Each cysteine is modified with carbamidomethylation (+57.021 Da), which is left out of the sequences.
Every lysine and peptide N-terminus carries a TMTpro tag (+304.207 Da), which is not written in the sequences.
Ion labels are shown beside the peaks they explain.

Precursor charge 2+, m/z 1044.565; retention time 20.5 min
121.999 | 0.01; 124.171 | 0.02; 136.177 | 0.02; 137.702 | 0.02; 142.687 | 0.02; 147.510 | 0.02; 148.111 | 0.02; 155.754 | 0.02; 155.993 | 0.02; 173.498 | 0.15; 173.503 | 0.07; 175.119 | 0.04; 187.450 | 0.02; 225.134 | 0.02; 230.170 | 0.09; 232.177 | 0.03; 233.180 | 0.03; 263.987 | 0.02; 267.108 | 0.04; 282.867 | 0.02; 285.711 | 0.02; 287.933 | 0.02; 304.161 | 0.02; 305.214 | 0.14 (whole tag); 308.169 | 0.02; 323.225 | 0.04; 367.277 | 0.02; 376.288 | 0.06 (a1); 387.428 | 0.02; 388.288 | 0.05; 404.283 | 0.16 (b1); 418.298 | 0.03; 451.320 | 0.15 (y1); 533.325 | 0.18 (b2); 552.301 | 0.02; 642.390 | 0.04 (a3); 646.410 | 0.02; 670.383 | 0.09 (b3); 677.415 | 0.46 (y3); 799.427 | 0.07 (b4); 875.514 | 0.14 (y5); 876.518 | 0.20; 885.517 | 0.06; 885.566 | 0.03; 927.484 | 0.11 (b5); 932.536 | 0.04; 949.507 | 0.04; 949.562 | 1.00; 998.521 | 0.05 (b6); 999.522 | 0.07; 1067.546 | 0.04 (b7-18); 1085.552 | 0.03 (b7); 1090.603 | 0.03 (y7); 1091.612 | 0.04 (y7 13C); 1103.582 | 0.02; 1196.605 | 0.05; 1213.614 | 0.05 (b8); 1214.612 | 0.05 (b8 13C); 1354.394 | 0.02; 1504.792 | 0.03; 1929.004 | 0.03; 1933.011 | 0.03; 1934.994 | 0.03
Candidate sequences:
1. VEHEQASQPTPEK: 99%
Chemical formula: C78[13C]14H148N20[15N]4O30 | Theoretical neutral mass: 2087.1144 Da | Explained intensity: 41% | Backbone bonds with an ion: 10 of 12 | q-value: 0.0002 | Source protein: Dystrobrevin, alpha (Dtna, A0A8I6AQU5) | Protein positions: 492-504 | Observed mass: 2087.115 Da

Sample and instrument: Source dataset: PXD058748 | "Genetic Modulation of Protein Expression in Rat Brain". This one is from Rattus norvegicus. Conditions of this sample: material: whole brain. The proteins had been digested by trypsin. Instrument used: Orbitrap Fusion. Fragmentation used: HCD.